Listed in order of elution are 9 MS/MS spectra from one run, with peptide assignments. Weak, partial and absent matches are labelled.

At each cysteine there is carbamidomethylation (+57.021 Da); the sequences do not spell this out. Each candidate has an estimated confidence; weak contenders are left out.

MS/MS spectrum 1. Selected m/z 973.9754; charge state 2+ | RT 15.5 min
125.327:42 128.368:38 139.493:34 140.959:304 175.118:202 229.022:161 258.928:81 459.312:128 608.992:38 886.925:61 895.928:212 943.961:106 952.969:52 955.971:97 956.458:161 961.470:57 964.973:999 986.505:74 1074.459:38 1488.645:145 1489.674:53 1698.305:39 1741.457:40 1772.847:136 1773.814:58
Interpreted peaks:
mz,ion
964.973,precursor-H2O 2+
175.118,y1
1488.645,b12
1772.847,b14
459.312,y3
986.505,b8
886.925,b14 2+
961.470,y7
Shortlist:
1. KKAEEERDEEEDKRR [tentative, 60%]

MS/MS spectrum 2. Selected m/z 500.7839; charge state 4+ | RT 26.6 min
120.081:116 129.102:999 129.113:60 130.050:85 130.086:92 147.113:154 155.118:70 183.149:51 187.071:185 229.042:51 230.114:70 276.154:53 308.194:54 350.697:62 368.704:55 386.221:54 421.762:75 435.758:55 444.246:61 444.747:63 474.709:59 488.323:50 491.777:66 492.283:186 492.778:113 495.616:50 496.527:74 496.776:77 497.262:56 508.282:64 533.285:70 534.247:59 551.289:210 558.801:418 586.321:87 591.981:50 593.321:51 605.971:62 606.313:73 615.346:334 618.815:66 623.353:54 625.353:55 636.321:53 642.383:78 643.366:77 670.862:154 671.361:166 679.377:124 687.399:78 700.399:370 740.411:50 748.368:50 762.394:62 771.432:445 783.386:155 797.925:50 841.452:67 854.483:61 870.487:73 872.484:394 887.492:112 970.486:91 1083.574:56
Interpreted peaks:
mz,ion
129.102,y1-H2O
771.432,b7
558.801,y10 2+
615.346,y11 2+
671.361,y12-NH3 2+ isotope
670.862,y12-NH3 2+
147.113,y1
679.377,y12 2+
887.492,y8
130.086,y1-NH3
496.776,precursor-NH3 4+ isotope
643.366,b6
496.527,precursor-NH3 4+
508.282,y9 2+
444.747,y8 2+ isotope
444.246,y8 2+
854.483,b16-NH3 2+
129.113,imm R
625.353,b12-H2O 2+
386.221,b7 2+
276.154,y2
797.925,b15-NH3 2+
Shortlist:
1. KVKDATQITQGPRSTIEK [fairly confident, 90%]
Precursor error: +0.1 ppm | Intensity explained: 49% | Bonds covered: 7 of 17 | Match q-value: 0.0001

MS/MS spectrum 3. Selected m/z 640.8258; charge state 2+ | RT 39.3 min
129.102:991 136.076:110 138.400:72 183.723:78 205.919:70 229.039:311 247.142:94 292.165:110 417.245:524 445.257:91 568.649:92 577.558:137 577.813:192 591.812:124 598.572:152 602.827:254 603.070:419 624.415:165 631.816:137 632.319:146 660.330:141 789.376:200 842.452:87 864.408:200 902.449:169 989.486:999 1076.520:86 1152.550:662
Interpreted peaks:
mz,ion
989.486,y8
1152.550,y9
417.245,y3
789.376,y6
864.408,b7
902.449,y7
632.319,precursor-NH3 2+
660.330,y5
631.816,precursor-H2O 2+
292.165,b2
136.076,imm Y
Shortlist:
1. KYSLEQDIRE [confident, 99%]
Precursor error: -3.0 ppm | Intensity explained: 50% | Bonds covered: 6 of 9 | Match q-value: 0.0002

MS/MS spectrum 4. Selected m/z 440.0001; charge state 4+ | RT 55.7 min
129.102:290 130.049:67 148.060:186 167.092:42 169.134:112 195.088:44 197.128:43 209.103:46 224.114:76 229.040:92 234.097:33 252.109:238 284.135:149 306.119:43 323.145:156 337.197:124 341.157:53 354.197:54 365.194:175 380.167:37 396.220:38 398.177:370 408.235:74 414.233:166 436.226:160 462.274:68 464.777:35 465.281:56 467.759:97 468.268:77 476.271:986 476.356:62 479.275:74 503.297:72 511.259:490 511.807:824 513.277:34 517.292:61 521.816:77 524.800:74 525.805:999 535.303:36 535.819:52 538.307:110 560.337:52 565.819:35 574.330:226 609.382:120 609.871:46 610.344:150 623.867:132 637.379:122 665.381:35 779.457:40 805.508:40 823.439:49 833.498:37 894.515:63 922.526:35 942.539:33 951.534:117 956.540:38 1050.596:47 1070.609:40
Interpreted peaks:
mz,ion
525.805,b10 2+
476.271,b9 2+
511.259,y6
398.177,y5
252.109,int. GGH
574.330,b11 2+
365.194,int. IGGH
414.233,b4
323.145,y4-H2O
284.135,y3
623.867,b12 2+
637.379,int. PARVNV
951.534,b9
169.134,int. VP-CO
538.307,int. PARVN
467.759,b9-NH3 2+
517.292,b10-NH3 2+
354.197,y8 2+
341.157,y4
1050.596,b10
209.103,int. HA
195.088,int. GH
197.128,int. VP
167.092,int. GH-CO
396.220,b4-H2O
565.819,b11-NH3 2+
Shortlist:
1. KGLDPARVNVPVIGGHAG [fairly confident, 90%]
Precursor error: -1.8 ppm | Intensity explained: 59% | Bonds covered: 8 of 17 | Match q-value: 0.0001

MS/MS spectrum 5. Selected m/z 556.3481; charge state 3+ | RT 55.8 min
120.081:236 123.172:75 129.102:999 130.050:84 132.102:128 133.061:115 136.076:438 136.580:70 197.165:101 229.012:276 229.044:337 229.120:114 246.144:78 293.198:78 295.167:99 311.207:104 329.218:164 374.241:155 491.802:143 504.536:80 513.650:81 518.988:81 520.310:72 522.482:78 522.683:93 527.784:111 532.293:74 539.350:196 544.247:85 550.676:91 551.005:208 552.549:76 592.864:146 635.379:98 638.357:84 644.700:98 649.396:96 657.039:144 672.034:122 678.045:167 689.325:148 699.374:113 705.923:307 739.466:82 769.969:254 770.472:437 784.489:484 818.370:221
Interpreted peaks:
mz,ion
129.102,b2 2+
770.472,y13 2+ isotope
705.923,y12 2+
769.969,y13 2+
374.241,y3
133.061,y1
229.120,y2-NH3
550.676,precursor-NH3 3+
513.650,y13 3+
246.144,y2
Shortlist:
1. KKLLQIGNELRKLN [fairly confident, 90%]
Precursor error: -1.7 ppm | Intensity explained: 32% | Bonds covered: 5 of 13 | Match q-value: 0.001

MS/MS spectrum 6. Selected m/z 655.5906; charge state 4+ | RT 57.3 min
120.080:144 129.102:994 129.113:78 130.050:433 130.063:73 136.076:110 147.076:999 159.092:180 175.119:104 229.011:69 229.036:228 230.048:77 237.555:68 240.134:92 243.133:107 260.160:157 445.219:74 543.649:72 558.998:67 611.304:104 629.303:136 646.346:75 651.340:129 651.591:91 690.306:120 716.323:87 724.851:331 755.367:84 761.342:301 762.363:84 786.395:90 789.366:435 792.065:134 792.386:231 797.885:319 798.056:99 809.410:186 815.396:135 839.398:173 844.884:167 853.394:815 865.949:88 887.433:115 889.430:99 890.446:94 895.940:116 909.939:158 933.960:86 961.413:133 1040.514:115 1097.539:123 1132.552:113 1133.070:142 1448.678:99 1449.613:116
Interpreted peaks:
mz,ion
761.342,y6
809.410,b14 2+
120.080,imm F
651.340,precursor-NH3 4+
690.306,y5
1040.514,y17 2+
1132.552,y19 2+
175.119,y1
798.056,y20 3+
889.430,y7
890.446,y14 2+
651.591,precursor-NH3 4+ isotope
865.949,b15 2+
933.960,y15 2+
755.367,y19 3+
129.113,imm R
445.219,y7 2+
Shortlist:
1. KVQAINVSSRFEEEIKAEQEER [fairly confident, 90%]
Precursor error: +1.3 ppm | Intensity explained: 20% | Bonds covered: 10 of 21 | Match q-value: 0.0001

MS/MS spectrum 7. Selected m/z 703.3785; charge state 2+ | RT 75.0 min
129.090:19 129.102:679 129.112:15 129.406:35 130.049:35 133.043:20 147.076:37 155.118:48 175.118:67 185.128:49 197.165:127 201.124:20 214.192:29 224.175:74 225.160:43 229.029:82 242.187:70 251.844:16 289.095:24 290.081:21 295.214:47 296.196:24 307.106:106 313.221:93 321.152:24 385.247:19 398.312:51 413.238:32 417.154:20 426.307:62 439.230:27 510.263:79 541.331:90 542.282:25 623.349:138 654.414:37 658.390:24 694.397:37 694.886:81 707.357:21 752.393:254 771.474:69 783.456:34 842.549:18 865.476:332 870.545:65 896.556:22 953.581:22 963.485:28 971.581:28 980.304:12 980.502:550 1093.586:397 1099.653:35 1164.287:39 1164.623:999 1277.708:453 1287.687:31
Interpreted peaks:
mz,ion
307.106,y2
771.474,b7
870.545,b8
147.076,y1
1099.653,b10
130.049,y1-NH3
971.581,b9
289.095,y2-H2O
658.390,b6
953.581,b9-H2O
290.081,y2-NH3
133.043,imm C(cam)
417.154,y3-H2O
842.549,a8
Shortlist:
1. KPLFTALVTQCQ [fairly confident, 85%]
Precursor error: -0.8 ppm | Intensity explained: 9% | Bonds covered: 6 of 11 | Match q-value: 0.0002
Apparently also in the isolation window: KLALDIEIATYR (2+), giving y1 175.118, b2 242.187, b3 313.221, b4 426.307, y3 439.230, y4 510.263, b5 541.331, y5 623.349, b6 654.414, y6 752.393, b7 783.456, y7 865.476, y8 980.502, y9 1093.586, y10 1164.623, y11 1277.708

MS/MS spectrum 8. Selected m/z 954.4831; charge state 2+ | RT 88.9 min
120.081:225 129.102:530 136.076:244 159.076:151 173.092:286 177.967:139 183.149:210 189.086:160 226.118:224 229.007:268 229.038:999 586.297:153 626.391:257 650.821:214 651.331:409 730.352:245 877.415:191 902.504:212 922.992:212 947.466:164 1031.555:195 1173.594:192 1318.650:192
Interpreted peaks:
mz,ion
651.331,b12-NH3 2+
626.391,b6
730.352,b14-NH3 2+
120.081,imm F
650.821,b12-H2O 2+
902.504,b8
1031.555,b9
1318.650,b12
877.415,y10
586.297,b11-H2O 2+
Shortlist:
1. KAVLDVFEEGTEASAATAV [tentative, 60%]

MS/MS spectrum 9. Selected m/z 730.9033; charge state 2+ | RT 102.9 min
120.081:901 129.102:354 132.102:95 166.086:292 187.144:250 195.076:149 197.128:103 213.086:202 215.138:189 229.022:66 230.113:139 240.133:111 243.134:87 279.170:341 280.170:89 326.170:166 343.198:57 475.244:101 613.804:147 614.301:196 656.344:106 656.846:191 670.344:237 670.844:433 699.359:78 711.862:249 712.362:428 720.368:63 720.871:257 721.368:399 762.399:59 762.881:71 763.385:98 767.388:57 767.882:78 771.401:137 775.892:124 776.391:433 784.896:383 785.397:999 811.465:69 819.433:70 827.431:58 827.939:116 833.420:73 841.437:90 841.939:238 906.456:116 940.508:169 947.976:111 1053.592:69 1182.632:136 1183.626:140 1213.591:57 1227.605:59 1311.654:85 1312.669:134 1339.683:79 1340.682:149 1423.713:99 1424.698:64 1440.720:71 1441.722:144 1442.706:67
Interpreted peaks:
mz,ion
120.081,imm F
279.170,y2
656.846,b11-NH3 2+
940.508,b8
326.170,b3-NH3
1183.626,b10 isotope
1182.632,b10
1312.669,b11-NH3
656.344,b11-H2O 2+
132.102,y1
1053.592,b9
811.465,b7
343.198,b3
Shortlist:
1. KVDLLNQEIEFL [confident, 99%]
Precursor error: -0.1 ppm | Intensity explained: 23% | Bonds covered: 6 of 11 | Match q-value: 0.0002

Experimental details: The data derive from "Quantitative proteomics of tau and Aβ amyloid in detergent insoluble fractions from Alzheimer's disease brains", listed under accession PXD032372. The sample analysed here came from Homo sapiens. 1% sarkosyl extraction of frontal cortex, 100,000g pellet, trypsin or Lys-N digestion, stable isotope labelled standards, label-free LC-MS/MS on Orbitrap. Sample details: material: frontal cortex; clinical group: Alzheimer's disease. For digestion, Lys-N was used. Peptides were fragmented with HCD and the spectra were recorded on Orbitrap Eclipse.